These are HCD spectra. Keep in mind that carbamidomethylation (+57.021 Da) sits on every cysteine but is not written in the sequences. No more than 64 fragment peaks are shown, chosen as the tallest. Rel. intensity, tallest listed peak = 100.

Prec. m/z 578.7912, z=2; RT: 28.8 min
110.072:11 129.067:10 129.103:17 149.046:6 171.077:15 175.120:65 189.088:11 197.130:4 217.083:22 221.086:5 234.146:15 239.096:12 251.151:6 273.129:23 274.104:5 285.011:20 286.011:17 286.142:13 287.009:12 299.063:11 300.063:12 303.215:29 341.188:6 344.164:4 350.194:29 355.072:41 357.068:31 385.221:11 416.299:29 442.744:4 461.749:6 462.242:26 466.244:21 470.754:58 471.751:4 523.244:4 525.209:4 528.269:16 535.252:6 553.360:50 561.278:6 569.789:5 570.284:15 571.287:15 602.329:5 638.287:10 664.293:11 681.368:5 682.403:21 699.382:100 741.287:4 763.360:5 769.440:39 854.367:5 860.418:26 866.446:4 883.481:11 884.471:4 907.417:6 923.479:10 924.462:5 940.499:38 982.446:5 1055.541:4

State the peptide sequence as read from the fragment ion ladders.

Precursor (2+) at m/z 578.7912: neutral mass 1155.568 Da.

y ladder from the C-terminus, baseline water + proton = 19.018:
y1 175.120: +156.102 = R
y2 303.215: +128.095 = K
y3 416.299: +113.084 = L/I
y4 553.360: +137.061 = H
y5 682.403: +129.043 = E
y6 769.440: +87.037 = S
y7 883.481: +114.041 = N
y8 940.499: +57.018 = G
y9 1055.541: +115.042 = D
Going from the last y ion to the whole peptide (MH+): 101.03 = T

We read the b series from the N-terminus, starting from a proton (1.007):
b2 217.083: +216.076 = possibly D + T, or E + S
b3 274.104: +57.021 = G
b(n) 741.287: +467.183 = a gap that this step does not resolve
b(n) 854.367: +113.080 = L/I
Remaining mass between the last b ion and MH+ - H2O: 284.20 = possibly K + R

The peptide assignment is TDGNSEHLKR, for which the calculated mass is 1155.563 Da. The steps do not tell L from I, so the letters chosen there are not shown by the ladders.

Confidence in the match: confident, 99%
Assignments:
175.120 y1
303.215 y2
416.299 y3
553.360 y4
682.403 y5
769.440 y6
385.221 y6 2+
883.481 y7
940.499 y8
470.754 y8 2+
1055.541 y9
528.269 y9 2+
217.083 b2
274.104 b3
741.287 b7
854.367 b8
866.446 y7-NH3
923.479 y8-NH3
461.749 y8-H2O 2+
462.242 y8-NH3 2+
189.088 a2
569.789 p-H2O 2+
570.284 p-NH3 2+
251.151 internal HL
110.072 imm H